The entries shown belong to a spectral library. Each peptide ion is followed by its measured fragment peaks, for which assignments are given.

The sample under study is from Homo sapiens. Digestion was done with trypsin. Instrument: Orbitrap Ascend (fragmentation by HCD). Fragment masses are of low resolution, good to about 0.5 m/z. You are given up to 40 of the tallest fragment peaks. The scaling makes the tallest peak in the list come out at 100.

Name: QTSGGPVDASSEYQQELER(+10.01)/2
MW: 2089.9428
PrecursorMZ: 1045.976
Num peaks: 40
169.1 21
185.0 16 y1+
230.1 10 b2+
299.1 7 b3-H2O+
312.2 16
314.2 7 y2+
339.1 8
357.1 7 b4-NH3+
369.1 9
396.1 8
398.2 6
413.2 9 b5-H2O+
414.1 25 b5-NH3+
427.2 14 y3+
431.2 8 b5+
511.2 11 b6-NH3+
556.3 17 y4+
582.3 11
610.3 19 b7-NH3+
684.4 23 y5+
724.3 14 b8-H2O+
795.4 7
796.4 9 b9-NH3+
812.5 20 y6+
830.9 15 y14++
975.5 35 y7+
1028.0 19
1037.0 100 parent-H2O++
1104.5 24 y8+
1191.6 49 y9+
1278.6 87 y10+
1331.6 8 y11-H2O+
1349.6 74 y11+
1446.6 10 y12-H2O+
1464.6 98 y12+
1563.8 12 y13+
1660.7 40 y14+
1717.8 16 y15+
1774.7 21 y16+
1861.8 19 y17+
Estimated confidence: secure

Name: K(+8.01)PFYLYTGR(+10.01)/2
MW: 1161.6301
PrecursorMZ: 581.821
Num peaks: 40
120.1 6 immonium F
129.1 6
136.1 11 immonium Y
137.1 18
185.1 9 y1+
201.2 5
216.1 8 b2-H2O+
217.1 16 b2-NH3+
234.2 9 b2+
245.1 10
343.1 6 y3+
345.2 5
363.2 14 b3-H2O+
381.2 6 b3+
408.2 14
415.2 6
493.5 5
506.3 22 y4+
513.8 18 y8++
521.2 6
544.3 5 b4+
563.8 9
572.9 46 parent-H2O++
619.4 27 y5+
674.3 8
675.3 7
772.5 4
782.4 59 y6+
783.4 5 y6+ M+1
789.4 7
790.4 9
847.5 6
890.5 5
891.5 17
919.6 4
929.5 56 y7+
930.4 6 y7+ M+1
1004.5 5
1026.6 100 y8+
1027.6 9 y8+ M+1
Estimated confidence: secure

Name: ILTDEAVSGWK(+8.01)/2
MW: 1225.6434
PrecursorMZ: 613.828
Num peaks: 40
129.1 11
191.2 13
199.2 37 a2+
217.0 52
227.1 15 b2+
235.1 40
244.0 15
263.1 46
273.1 17
398.2 12 y3+
427.3 10
485.3 27 y4+
498.8 11
501.3 14
544.2 13
584.3 13 y5+
587.4 16
600.9 18
604.9 16 parent-H2O++
644.4 100
655.4 15 y6+
657.8 16
678.0 11
686.3 32
727.5 21
728.4 17
736.9 53
745.4 67
784.4 13 y7+
785.5 21
794.4 29
844.5 41
854.5 31
899.5 22 y8+
910.5 31
927.5 17
996.6 47
1000.5 77 y9+
1087.6 43
1113.6 15 y10+
Estimated confidence: secure

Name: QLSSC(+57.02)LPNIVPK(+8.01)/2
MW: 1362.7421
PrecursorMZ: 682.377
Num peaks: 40
129.1 60
137.1 27 y1-H2O+
155.1 25 y1+
197.1 32
212.1 30
214.1 57 a2+
234.2 19 y2-H2O+
242.1 25 b2+
252.2 100 y2+
276.1 28
304.1 19
312.2 31 b3-NH3+
325.2 38
341.2 30
351.2 27 y3+
355.2 21
416.2 20 b4+
418.1 70
424.3 37
450.3 21
501.3 38
502.4 20
517.2 28
598.5 19
671.4 23 b6-H2O+
673.3 44 parent-H2O++
675.5 76 y6+
726.5 24
772.5 32
788.6 32 y7+
797.4 20
830.5 27
882.5 29 b8-H2O+
910.5 19
948.6 70 y8+
972.5 19
995.6 33
1049.6 33
1094.5 32 b10-H2O+
1122.6 81 y10+
Estimated confidence: secure